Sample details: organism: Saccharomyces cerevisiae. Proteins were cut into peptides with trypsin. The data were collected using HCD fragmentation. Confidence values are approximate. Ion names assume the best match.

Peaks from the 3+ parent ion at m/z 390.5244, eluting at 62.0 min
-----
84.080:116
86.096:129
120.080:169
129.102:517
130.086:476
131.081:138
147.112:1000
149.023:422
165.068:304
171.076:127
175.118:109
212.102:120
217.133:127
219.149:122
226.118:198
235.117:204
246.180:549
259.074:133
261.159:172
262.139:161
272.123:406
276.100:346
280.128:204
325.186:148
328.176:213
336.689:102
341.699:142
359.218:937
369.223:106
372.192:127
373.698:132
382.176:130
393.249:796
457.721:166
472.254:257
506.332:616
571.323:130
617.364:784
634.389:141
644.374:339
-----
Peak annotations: {"K-NH3 immonium": 84.080, "L/I immonium": 86.096, "y1-H2O": 129.102, "y1-NH3": 130.086, "a2": 131.081, "y1": 147.112, "y2": 262.139, "y7 2+": 457.721}
Best candidate: GTPHEWSIDK
Match probability: 0.90
Formula: C52H76N14O17; Monoisotopic mass: 1168.5513 Da; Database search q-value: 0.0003; Precursor neutral mass: 1168.551 Da; Stretches of unproven order: G1-P3, H4-I8